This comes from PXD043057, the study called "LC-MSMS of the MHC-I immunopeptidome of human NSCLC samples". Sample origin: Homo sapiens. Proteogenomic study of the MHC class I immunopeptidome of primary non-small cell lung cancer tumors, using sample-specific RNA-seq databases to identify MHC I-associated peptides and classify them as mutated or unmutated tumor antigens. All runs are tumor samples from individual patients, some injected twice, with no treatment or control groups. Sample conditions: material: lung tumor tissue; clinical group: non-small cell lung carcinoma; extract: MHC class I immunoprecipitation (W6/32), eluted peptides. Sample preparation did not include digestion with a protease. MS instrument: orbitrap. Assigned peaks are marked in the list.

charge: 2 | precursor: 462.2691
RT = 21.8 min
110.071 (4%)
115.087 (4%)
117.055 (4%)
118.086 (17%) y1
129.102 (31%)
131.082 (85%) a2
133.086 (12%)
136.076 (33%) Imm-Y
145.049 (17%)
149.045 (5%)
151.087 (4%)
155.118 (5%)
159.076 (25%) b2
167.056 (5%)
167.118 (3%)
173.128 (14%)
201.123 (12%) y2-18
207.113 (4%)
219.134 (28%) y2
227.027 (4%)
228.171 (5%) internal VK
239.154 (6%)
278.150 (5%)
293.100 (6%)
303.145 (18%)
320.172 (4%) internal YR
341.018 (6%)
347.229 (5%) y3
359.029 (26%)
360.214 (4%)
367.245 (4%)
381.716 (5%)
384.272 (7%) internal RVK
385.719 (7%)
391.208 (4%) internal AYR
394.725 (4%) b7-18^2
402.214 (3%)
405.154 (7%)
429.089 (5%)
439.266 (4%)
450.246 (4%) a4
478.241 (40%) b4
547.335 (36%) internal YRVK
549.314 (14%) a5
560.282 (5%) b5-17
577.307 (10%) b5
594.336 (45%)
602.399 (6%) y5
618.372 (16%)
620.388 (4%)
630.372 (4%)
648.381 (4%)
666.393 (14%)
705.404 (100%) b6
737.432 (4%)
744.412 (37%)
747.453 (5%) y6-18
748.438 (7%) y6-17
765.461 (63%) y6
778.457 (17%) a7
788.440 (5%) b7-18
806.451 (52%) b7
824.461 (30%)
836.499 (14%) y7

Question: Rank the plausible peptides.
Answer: SAYRVKTV
Reliability: confident

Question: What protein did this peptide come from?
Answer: Zinc finger MYM-type protein 6 (ZMYM6, O95789), residues 305 to 312.

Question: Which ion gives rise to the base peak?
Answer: Ion b6 is the peak at m/z 705.404: the first 6 residues (SAYRVK), charge 1+.

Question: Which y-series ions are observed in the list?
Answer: y1, y2, y3, y5, y6 and y7.

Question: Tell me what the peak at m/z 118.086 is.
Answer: m/z 118.086 represents y1, namely the last residue (V), charge 1+.